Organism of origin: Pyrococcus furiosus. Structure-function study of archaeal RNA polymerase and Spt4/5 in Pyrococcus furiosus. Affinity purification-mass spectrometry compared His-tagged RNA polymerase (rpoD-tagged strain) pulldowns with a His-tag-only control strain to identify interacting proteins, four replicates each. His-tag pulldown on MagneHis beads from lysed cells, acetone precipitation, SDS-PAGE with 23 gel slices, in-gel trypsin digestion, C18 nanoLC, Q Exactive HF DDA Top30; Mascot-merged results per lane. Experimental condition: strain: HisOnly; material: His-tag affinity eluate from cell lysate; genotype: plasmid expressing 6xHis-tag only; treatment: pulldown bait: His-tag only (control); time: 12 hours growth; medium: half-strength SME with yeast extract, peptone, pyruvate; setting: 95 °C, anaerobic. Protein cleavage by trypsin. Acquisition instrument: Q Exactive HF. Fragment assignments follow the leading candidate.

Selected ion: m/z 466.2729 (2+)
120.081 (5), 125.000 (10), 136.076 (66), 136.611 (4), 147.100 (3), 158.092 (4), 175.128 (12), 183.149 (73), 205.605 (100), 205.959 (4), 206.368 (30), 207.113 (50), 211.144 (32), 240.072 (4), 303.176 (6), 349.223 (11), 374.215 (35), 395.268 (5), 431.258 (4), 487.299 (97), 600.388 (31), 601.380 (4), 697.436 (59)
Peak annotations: 303.18 y3 +GAR, 374.22 y4 +A, 487.30 y5 +L, 600.39 y6 +I, 697.44 y7 +P, 349.22 y7++, 158.09 y1-NH3, 207.11 a2, 183.15 int PI-CO, 211.14 int PI, 395.27 int PILA, 136.08 immonium Y
Likeliest peptide: AYPILAGAR 99%
Modified residues: none | Elemental formula: C43H70N12O11 | Precursor error: +2.7 ppm | Matched intensity: 72% | Cleavages seen: 5 of 8 | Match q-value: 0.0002 | Order taken from the database: A1-Y2, G7-R9